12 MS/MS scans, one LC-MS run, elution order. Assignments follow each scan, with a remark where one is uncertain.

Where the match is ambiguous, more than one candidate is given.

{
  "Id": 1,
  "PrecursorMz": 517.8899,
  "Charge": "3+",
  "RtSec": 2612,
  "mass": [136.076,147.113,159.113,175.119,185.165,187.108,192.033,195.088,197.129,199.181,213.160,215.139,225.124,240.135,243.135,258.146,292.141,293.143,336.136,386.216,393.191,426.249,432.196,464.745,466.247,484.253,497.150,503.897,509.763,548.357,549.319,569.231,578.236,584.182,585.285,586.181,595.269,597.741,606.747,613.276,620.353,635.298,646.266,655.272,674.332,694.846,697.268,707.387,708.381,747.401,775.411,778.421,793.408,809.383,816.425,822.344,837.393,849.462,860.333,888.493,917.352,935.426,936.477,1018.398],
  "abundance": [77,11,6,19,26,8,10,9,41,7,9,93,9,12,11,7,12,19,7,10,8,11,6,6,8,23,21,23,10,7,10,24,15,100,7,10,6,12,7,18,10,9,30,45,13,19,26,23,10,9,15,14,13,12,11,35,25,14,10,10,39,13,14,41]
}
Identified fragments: y1 175.119, y2 336.136, y3 497.150, y4 584.182, y5 697.268, y6 860.333, y7 917.352, y8 1018.398, y9 2+ 578.236, y10 2+ 606.747, y11 2+ 655.272, b2 243.135, y9-H2O 2+ 569.231, y10-H2O 2+ 597.741, y11-H2O 2+ 646.266, b2-H2O 225.124, b7-H2O 674.332, b8-H2O 837.393, a2 215.139, internal GH 195.088, internal PGH 292.141, internal PGHT 393.191, internal PGHTGY 613.276, immonium Y 136.076
Suggested sequence: ELPGHTGYLSC[+58.0055]C[+58.0055]R
Certainty: fairly high

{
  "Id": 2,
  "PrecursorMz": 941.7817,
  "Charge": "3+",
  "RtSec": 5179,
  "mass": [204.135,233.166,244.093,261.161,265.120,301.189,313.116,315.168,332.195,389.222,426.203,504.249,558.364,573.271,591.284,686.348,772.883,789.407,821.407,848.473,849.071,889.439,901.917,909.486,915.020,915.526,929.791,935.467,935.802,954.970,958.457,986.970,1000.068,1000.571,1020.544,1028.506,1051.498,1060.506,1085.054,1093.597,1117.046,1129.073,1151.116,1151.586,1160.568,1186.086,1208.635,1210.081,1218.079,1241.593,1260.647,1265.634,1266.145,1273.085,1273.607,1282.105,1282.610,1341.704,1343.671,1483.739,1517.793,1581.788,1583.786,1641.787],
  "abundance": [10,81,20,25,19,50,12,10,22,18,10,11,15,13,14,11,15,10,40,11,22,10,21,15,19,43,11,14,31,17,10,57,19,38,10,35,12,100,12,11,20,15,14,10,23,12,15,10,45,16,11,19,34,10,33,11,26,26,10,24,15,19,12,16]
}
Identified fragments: y2 204.135, y3 332.195, y5 558.364, y8 915.526, y11 1260.647, y13 2+ 772.883, y14 1641.787, y14 2+ 821.407, y15 2+ 901.917, y16 2+ 958.457, y17 2+ 986.970, y18 2+ 1060.506, y19 2+ 1117.046, y20 2+ 1160.568, y21 2+ 1218.079, y22 2+ 1282.105, b2 261.161, b3 389.222, b4 504.249, b5 591.284, y3-NH3 315.168, y14-CH4SO 2+ 789.407, y17-CH4SO 2+ 954.970, y18-CH4SO 2+ 1028.506, y18-H2O 2+ 1051.498, y19-CH4SO 2+ 1085.054, y21-CH4SO 2+ 1186.086, y22-H2O 2+ 1273.085, y22-NH3 2+ 1273.607, b5-H2O 573.271, b6-H2O 686.348, a2 233.166, precursor-H2O 3+ 935.802, internal QD 244.093, y22 2+ 13C 1282.610
Suggested sequence: FIQDSIFGLC[+58.0055]PHM[+15.9949]TEDNKDLIQGK
Certainty: fairly high
Protein match: Protein disulfide-isomerase A3 (Pdia3, P27773)
Position in protein: 235-258

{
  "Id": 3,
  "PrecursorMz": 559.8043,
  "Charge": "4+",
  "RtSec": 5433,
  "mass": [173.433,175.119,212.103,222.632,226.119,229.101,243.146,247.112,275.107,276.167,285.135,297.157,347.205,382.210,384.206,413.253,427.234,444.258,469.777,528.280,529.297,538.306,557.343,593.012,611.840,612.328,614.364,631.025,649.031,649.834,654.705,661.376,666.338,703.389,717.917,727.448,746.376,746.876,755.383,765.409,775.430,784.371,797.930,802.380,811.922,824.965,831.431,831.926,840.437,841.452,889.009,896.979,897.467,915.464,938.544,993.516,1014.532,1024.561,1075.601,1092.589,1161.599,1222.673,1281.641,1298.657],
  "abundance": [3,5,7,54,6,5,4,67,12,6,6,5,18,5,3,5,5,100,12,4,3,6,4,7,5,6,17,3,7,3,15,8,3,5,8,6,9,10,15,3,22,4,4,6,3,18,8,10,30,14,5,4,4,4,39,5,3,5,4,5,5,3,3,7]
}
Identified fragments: y1 175.119, y2 276.167, y3 347.205, y4 444.258, y4 2+ 222.632, y5 557.343, y6 614.364, y7 727.448, y9 938.544, y9 2+ 469.777, y10 1075.601, y10 2+ 538.306, y11 1222.673, y11 2+ 611.840, y12 2+ 661.376, y13 2+ 717.917, y14 2+ 775.430, y15 2+ 824.965, y16 2+ 889.009, y16 3+ 593.012, y17 3+ 631.025, y18 3+ 654.705, b2 275.107, b7 802.380, b8 915.464, b9 1014.532, b10 1161.599, b11 1298.657, b11 2+ 649.834, b13 2+ 755.383, b14 2+ 811.922, b15 2+ 840.437, b16 2+ 896.979, y4-NH3 427.234, y10-H2O 2+ 529.297, b7-H2O 784.371, b11-NH3 1281.641, b13-H2O 2+ 746.376, b13-NH3 2+ 746.876, b15-H2O 2+ 831.431, b15-NH3 2+ 831.926, a2 247.112, internal PN 212.103, internal NK 243.146, internal FH 285.135, internal PNIG 382.210, internal VFH 384.206, internal ANKV 413.253, b16 2+ 13C 897.467
Suggested sequence: C[+58.0055]LANKVDLVFHPNIGLPATR
Certainty: fairly high
Protein match: Alpha-2-macroglobulin-P (A2m, Q6GQT1)
Position in protein: 569-588

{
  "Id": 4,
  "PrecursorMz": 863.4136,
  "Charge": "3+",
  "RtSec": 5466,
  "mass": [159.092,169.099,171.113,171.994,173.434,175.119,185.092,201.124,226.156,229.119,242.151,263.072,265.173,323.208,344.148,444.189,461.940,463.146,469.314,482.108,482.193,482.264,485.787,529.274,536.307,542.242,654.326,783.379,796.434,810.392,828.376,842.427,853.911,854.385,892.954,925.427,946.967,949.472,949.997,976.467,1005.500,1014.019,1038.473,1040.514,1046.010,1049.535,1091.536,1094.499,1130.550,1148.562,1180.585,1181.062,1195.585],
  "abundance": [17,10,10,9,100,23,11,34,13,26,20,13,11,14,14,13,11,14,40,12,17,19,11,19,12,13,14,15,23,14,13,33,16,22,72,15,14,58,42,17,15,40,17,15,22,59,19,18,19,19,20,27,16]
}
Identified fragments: y1 175.119, y6 796.434, y14 2+ 842.427, y15 2+ 892.954, y17 2+ 1014.019, y18 2+ 1049.535, y20 2+ 1180.585, b2 229.119, b3 344.148, y17-NH3 2+ 1005.500, y18-H2O 2+ 1040.514, y20-CH4SO 2+ 1148.562, a2 201.124, internal EDM[+15.9949]A 463.146
Suggested sequence: VEDM[+15.9949]AELTC[+58.0055]LNEASVLHNLKER
Certainty: fairly high
Protein match: Myosin-9 (Myh9, Q8VDD5)
Position in protein: 83-104

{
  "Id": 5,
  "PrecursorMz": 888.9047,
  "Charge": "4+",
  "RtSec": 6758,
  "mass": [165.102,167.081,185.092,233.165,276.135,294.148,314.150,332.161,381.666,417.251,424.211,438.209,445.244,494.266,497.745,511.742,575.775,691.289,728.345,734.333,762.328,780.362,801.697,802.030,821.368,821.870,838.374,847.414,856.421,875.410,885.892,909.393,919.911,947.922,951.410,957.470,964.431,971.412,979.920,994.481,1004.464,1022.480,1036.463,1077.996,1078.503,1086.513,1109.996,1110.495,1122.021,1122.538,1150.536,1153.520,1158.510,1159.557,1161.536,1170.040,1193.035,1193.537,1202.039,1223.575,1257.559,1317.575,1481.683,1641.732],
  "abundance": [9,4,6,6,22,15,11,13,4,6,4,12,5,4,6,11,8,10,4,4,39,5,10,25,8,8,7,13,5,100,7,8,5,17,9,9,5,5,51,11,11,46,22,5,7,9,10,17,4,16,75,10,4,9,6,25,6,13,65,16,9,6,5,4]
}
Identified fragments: y2 294.148, y4 494.266, y7 856.421, y8 957.470, y9 1086.513, y10 1223.575, y14 1641.732, y14 2+ 821.368, y15 2+ 885.892, y16 2+ 951.410, y17 2+ 979.920, y18 2+ 1036.463, y19 2+ 1109.996, y20 2+ 1153.520, y21 2+ 1202.039, y21 3+ 801.697, b5 691.289, b6 762.328, b6 2+ 381.666, b7 875.410, b7 2+ 438.209, b8 1022.480, b8 2+ 511.742, b9 1150.536, b9 2+ 575.775, b12 1481.683, y2-H2O 276.135, y17-NH3 2+ 971.412, y19-CH4SO 2+ 1077.996, y21-CH4SO 2+ 1170.040, y21-H2O 2+ 1193.035, y21-NH3 2+ 1193.537, y22-NH3 2+ 1257.559, b8-H2O 1004.464, b16-NH3 2+ 947.922, a6 734.333, a7 847.414, a8 994.481, a9 1122.538, internal PS-H2O 167.081, internal PS 185.092, internal PSF-H2O 314.150, internal PSF 332.161, internal PSFL 445.244, y21 3+ 13C 802.030, y14 2+ 13C 821.870, y19-CH4SO 2+ 13C 1078.503, y19 2+ 13C 1110.495
Suggested sequence: FRC[+58.0055]PEALFQPSFLGMESC[+58.0055]GIHETTFNSIM[+15.9949]K
Certainty: fairly high

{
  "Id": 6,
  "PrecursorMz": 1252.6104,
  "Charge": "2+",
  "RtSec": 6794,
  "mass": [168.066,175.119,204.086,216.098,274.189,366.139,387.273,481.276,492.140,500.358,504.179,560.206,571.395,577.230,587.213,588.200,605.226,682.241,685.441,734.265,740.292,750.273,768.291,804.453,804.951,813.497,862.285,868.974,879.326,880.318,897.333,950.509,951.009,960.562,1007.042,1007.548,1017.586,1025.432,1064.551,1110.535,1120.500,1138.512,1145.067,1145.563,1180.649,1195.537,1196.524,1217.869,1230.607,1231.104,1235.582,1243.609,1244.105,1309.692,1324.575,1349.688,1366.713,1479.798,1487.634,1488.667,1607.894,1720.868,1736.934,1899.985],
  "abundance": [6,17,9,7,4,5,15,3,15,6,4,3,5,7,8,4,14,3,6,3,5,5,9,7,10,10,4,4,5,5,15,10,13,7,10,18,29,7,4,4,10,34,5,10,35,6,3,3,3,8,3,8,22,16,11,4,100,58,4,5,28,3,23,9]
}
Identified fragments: y1 175.119, y2 274.189, y3 387.273, y4 500.358, y5 571.395, y6 685.441, y7 813.497, y8 960.562, y9 1017.586, y10 1180.649, y11 1309.692, y12 1366.713, y13 1479.798, y14 1607.894, y14 2+ 804.453, y15 1736.934, y15 2+ 868.974, y16 1899.985, y16 2+ 950.509, y17 2+ 1007.042, y18 2+ 1064.551, y19 2+ 1145.067, b2 216.098, b4 492.140, b5 605.226, b6 768.291, b7 897.333, b8 1025.432, b9 1138.512, b10 1195.537, b11 1324.575, b12 1487.634, y12-NH3 1349.688, b5-H2O 587.213, b5-NH3 588.200, b6-H2O 750.273, b7-H2O 879.326, b7-NH3 880.318, b9-H2O 1120.500, a5 577.230, a6 740.292, precursor-H2O 2+ 1243.609, precursor-NH3 2+ 1244.105, internal NC[+58.0055]DL 504.179, y14 2+ 13C 804.951, y16 2+ 13C 951.009, y17 2+ 13C 1007.548, y19 2+ 13C 1145.563, b10 13C 1196.524
Suggested sequence: TNC[+58.0055]DLYEKLGEYGFQNAILVR
Certainty: fairly high
Protein match: Albumin (Alb, P07724)
Position in protein: 414-434

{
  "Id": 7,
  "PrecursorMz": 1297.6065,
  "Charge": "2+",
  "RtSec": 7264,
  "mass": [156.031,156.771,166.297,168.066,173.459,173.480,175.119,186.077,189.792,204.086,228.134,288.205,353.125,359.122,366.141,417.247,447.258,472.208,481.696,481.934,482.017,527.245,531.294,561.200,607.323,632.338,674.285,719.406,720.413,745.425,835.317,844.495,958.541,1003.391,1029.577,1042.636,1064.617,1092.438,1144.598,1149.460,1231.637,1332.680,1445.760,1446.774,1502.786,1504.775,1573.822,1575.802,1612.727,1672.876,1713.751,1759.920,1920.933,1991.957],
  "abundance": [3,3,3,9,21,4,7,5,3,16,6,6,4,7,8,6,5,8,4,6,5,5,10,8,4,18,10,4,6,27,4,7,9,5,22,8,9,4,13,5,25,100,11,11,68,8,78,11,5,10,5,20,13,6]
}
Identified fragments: y1 175.119, y2 288.205, y3 417.247, y4 531.294, y5 632.338, y6 745.425, y7 844.495, y8 958.541, y9 1029.577, y10 1144.598, y11 1231.637, y12 1332.680, y13 1445.760, y14 1502.786, y15 1573.822, y16 1672.876, y17 1759.920, y18 1920.933, y19 1991.957, b2 228.134, b4 472.208, b6 674.285, b7 835.317, b10 1092.438, b11 1149.460, b9-H2O 1003.391, internal NED 359.122, y13 13C 1446.774
Suggested sequence: LNEDMAC[+58.0055]SVAGITSDANVLTNELR
Certainty: fairly high
Protein match: Proteasome subunit alpha type-4 (Psma4, Q9R1P0)
Position in protein: 68-91

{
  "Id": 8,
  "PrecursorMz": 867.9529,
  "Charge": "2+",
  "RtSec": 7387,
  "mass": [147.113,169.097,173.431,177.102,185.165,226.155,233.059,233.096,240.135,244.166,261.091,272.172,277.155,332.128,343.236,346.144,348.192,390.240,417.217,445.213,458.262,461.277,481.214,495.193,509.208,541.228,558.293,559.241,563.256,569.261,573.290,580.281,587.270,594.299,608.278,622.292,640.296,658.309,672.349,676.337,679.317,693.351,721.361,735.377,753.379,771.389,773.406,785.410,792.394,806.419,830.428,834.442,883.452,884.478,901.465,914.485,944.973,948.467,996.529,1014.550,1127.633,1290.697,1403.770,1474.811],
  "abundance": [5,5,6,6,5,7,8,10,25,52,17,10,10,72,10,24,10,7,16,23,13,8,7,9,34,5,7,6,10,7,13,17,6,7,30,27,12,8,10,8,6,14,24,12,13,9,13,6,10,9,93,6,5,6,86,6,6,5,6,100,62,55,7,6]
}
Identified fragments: y1 147.113, y2 244.166, y3 343.236, y4 458.262, y5 573.290, y7 773.406, y8 830.428, y9 901.465, y10 1014.550, y11 1127.633, y12 1290.697, y13 1403.770, y14 1474.811, b2 261.091, b3 332.128, b4 445.213, b5 608.278, b6 721.361, b7 834.442, y2-H2O 226.155, y9-H2O 883.452, a2 233.096, a4 417.217, a5 580.281, internal C[+58.0055]A 233.059, internal LY 277.155, internal C[+58.0055]AL 346.144, internal ALY 348.192, internal LYI 390.240, internal ALYI 461.277, internal C[+58.0055]ALY 509.208
Suggested sequence: VC[+58.0055]ALYILAGTVDDVPK
Certainty: fairly high
Protein match: Malectin (Mlec, Q6ZQI3)
Position in protein: 204-219

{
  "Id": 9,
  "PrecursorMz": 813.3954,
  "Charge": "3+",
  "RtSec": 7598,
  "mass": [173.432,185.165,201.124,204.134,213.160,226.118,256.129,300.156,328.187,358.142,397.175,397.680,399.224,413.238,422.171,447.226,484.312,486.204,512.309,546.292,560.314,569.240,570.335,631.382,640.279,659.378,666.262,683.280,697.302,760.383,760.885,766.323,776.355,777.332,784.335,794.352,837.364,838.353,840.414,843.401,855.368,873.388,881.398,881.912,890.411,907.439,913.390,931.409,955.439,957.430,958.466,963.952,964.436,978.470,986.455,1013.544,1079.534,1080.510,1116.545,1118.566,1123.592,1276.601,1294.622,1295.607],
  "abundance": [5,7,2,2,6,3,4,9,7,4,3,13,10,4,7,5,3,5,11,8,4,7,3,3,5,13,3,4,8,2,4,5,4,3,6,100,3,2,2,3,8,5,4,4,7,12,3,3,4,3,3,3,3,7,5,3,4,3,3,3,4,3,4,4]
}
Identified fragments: y2 204.134, y4 422.171, y5 569.240, y6 640.279, y7 697.302, y8 794.352, y8 2+ 397.680, y9 907.439, y10 978.470, y11 1079.534, y14 1294.622, y18 2+ 890.411, y19 2+ 963.952, b2 213.160, b3 328.187, b4 399.224, b5 512.309, b6 659.378, y8-NH3 777.332, y14-H2O 1276.601, y18-H2O 2+ 881.398, y18-NH3 2+ 881.912, y19-NH3 2+ 955.439, a2 185.165, a5 484.312, a6 631.382, internal PGA 226.118, internal LDA 300.156, internal PC[+58.0055]V 358.142, internal LDAL 413.238, internal DALF 447.226, internal PC[+58.0055]VQ 486.204, y14 13C 1295.607
Suggested sequence: VLDALFPC[+58.0055]VQGGTTAIPGAFGC[+58.0055]GK
Certainty: fairly high
Protein match: V-type proton ATPase catalytic subunit A (Atp6v1a, P50516)
Position in protein: 233-256

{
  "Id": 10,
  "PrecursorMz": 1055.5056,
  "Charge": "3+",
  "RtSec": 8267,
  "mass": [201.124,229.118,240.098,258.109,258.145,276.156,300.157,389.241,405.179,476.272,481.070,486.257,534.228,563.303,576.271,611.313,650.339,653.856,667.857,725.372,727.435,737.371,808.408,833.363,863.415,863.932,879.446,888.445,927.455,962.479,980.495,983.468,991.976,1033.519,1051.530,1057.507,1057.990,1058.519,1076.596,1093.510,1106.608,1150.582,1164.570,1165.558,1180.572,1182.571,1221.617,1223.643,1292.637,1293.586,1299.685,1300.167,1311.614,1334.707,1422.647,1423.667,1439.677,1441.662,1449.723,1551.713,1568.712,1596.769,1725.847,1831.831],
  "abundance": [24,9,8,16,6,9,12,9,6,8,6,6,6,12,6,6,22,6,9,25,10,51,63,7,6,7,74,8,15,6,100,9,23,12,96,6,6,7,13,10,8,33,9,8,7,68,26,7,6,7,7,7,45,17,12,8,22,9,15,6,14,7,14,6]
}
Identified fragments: y2 276.156, y3 389.241, y4 476.272, y5 563.303, y6 650.339, y7 737.371, y8 808.408, y9 879.446, y10 980.495, y12 1182.571, y13 1311.614, y14 1439.677, y15 1568.712, b2 229.118, b4 486.257, b6 727.435, b7 888.445, b9 1150.582, b10 1221.617, b10 2+ 611.313, b11 1334.707, b11 2+ 667.857, b12 1449.723, b12 2+ 725.372, b14 1725.847, b14 2+ 863.415, b15 2+ 927.455, b16 2+ 991.976, b17 2+ 1057.507, y2-H2O 258.145, y10-H2O 962.479, y12-H2O 1164.570, y12-NH3 1165.558, y13-H2O 1293.586, y14-NH3 1422.647, b8-H2O 1033.519, b16-NH3 2+ 983.468, a2 201.124, internal EQ-H2O 240.098, internal EQ 258.109, internal ALD 300.157, internal FEQ 405.179, internal FEQE 534.228, y14-NH3 13C 1423.667
Suggested sequence: DIKEKLC[+58.0055]YVALDFEQEMATAASSSSLEK
Certainty: fairly high

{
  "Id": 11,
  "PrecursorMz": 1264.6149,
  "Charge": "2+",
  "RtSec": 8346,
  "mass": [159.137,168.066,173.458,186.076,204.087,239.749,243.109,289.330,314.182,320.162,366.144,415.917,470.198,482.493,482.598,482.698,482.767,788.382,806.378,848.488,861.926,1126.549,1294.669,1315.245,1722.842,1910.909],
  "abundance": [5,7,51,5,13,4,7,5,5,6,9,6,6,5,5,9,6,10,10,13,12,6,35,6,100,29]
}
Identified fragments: y8 848.488, y12 1294.669, y16 1722.842, y16 2+ 861.926, y18 1910.909, b3 243.109, b8-H2O 788.382, internal GVY 320.162
Suggested sequence: GQGVYLGMPGC[+58.0055]LPAYDALAGEFIK
Certainty: fairly high
Protein match: Endoplasmic reticulum resident protein 29 (Erp29, P57759)
Position in protein: 149-172

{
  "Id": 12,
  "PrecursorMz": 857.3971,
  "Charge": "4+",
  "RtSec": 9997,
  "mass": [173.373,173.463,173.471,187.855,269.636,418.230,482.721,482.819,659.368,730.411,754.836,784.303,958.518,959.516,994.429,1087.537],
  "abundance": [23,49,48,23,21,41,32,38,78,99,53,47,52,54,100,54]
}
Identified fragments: y4 418.230, y7 659.368, y8 730.411, y10 958.518, b7 784.303, b9 994.429, y10 13C 959.516
Suggested sequence: NPAPC[+58.0055]QDPITGENLASC[+58.0055]LQAEAEDIAAAVEAAK
Certainty: low

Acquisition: The sample was prepared from Mus musculus. Sample conditions: material: placental extracellular vesicles; time: embryonic day 10.5; extract: size exclusion chromatography EVs, gel band. Peptides were produced with trypsin as the protease. Measured on Orbitrap Fusion.